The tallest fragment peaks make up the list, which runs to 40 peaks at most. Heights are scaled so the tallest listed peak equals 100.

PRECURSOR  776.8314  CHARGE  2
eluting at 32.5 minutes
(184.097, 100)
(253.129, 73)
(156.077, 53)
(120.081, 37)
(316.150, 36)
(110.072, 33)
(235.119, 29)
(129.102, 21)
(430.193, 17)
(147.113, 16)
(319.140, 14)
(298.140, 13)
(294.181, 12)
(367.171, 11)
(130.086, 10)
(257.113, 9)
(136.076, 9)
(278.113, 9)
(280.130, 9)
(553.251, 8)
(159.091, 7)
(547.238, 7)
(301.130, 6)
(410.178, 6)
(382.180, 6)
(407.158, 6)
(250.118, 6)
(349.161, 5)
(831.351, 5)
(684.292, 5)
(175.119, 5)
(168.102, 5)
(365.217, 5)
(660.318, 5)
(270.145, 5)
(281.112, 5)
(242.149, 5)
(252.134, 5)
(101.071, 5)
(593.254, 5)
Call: SK(succ)NYEFMWNPH
Probability correct: 0.90
Modified residues: succinylation on K2 | Monoisotopic mass: 1551.6453 Da | Mass error: +1.9 ppm | Cleavages seen: 8 of 10 | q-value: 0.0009 | Organism: Mus musculus | Observed mass: 1551.648 Da | Peptide ends: one end was not made by the enzyme | Order not shown by the fragments: S1-K2, E5-F6
Fragment matches:
156.077: y1
253.129: y2
367.171: y3
553.251: y4
684.292: y5
316.150: b2
430.193: b3
593.254: b4
235.119: y2-H2O
349.161: y3-H2O
298.140: b2-H2O
250.118: internal NY-CO
278.113: internal NY
301.130: internal WN
407.158: internal NYE
110.072: imm(H)
120.081: imm(F)
136.076: imm(Y)
159.091: imm(W)

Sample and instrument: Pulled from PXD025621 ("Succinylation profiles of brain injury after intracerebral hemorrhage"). Organism of origin: Mus musculus. Enzymatic digestion was performed using trypsin. The measurements used Q Exactive HF as the mass spectrometer and HCD for fragmentation.